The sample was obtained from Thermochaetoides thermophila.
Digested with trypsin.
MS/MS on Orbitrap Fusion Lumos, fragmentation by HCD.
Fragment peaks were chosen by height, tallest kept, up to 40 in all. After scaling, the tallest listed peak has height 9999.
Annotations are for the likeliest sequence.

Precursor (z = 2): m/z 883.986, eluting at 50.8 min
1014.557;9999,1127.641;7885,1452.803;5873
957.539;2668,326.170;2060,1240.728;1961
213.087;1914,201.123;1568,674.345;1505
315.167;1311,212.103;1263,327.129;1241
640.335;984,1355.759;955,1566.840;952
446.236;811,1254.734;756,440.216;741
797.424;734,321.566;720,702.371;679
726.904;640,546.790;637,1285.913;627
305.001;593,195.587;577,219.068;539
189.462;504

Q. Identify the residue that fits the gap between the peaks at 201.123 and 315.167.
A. The gap comes to 114.044. The residue that fits is asparagine (N), residue mass 114.043.

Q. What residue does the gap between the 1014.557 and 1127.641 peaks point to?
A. The step is 113.084; leucine or isoleucine (L/I) has residue mass 113.084 and matches it.

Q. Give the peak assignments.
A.
- 446.236: y4
- 674.345: y6 +VE
- 957.539: y9 +GLI
- 1014.557: y10 +G
- 1127.641: y11 +I
- 1240.728: y12 +I
- 1355.759: y13 +D
- 1452.803: y14 +P
- 726.904: y14++
- 1566.840: y15 +N
- 201.123: b2 +TV
- 315.167: b3 +N
- 640.335: b6 +PDI
- 212.103: NP internal
- 213.087: PD internal
- 326.170: PDI internal
- 327.129: NPD internal
- 440.216: NPDI internal

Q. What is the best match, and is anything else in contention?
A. TVNPDIIGGLIVEVGDR
Reliability: 99%
Alternative assignments: none